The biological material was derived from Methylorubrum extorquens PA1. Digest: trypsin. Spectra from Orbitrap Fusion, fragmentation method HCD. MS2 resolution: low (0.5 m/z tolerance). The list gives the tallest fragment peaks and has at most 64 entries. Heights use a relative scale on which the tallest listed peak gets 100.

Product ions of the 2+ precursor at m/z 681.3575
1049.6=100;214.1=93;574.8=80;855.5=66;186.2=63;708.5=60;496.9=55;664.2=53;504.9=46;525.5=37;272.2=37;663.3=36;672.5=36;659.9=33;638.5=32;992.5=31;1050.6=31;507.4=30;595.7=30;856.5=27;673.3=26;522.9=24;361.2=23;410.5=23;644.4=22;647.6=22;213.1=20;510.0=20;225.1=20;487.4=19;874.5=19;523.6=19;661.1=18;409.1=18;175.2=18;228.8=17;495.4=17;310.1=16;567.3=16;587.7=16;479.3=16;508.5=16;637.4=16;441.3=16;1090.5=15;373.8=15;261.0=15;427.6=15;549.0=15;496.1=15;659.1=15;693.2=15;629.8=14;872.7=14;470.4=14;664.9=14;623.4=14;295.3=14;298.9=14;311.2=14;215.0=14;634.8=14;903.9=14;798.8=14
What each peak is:
- y1, 175.2
- a2, 186.2
- b2, 214.1
- y2, 272.2
- b3-18, 295.3
- y3, 409.1
- a5, 479.3
- y8^2, 496.9
- b5, 507.4
- y9^2, 525.5
- y10^2, 574.8
- b6-17, 637.4
- parent-18^2, 672.5
- y6, 708.5
- y7, 855.5
- y7+i, 856.5
- y8, 992.5
- y9, 1049.6
- y9+i, 1050.6
- b10, 1090.5
Ranking:
#1 NVVGHFGELHPR (prob. 99%)
Elemental formula: C61H92N20O16; Calculated monoisotopic mass: 1360.7000 Da; Precursor error: +0.3 ppm; Bonds covered: 8 of 11; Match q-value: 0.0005; Source protein: Phenylalanine--tRNA ligase beta subunit (pheT, A0AAX3WMI9); Location: 664-675; Organism: Methylorubrum extorquens; Measured neutral mass: 1360.700 Da; Residues the ladder does not order: N1-V2, G7-L9